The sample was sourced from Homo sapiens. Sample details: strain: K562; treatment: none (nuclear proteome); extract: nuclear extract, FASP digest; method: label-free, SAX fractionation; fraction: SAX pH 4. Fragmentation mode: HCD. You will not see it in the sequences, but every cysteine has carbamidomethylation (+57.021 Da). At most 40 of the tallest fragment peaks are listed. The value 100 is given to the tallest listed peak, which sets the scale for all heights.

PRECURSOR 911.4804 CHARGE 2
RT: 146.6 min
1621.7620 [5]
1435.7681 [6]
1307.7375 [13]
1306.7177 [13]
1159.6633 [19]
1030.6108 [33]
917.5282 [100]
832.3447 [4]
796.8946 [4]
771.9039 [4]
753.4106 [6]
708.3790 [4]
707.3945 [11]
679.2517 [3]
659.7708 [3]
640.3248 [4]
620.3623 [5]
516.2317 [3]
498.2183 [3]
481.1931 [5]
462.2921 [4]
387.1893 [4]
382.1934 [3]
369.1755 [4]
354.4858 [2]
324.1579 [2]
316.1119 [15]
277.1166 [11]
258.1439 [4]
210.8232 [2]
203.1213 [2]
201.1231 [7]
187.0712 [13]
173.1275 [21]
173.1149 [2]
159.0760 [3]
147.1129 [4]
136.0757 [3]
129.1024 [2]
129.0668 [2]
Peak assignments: y(1)-18 at 129.10, y(1) at 147.11, SA internal at 159.08, a(2) at 173.13, GE internal at 187.07, b(2) at 201.12, b(3) at 258.14, EF internal at 277.12, GEE internal at 316.11, b(4)-18 at 369.18, b(4) at 387.19, y(4) at 462.29, b(5)-18 at 498.22, b(5) at 516.23, y(6) at 620.36, y(7) at 707.39, y(9) at 917.53, y(10) at 1030.61, y(11) at 1159.66, y(12) at 1306.72, y(13) at 1435.77
Assignment: SIGEEFELPISSATTIK (prob. 0.99)
Modifications: none
Formula: C81H132N18O29
Calculated mass: 1820.9408 Da
Explained intensity: 79%
Bond coverage: 11 of 16
Organism: Homo sapiens
Observed mass: 1820.946 Da
Order not fixed by the main ion series: S1-I2, P9-I10, S12-A13, T14-I16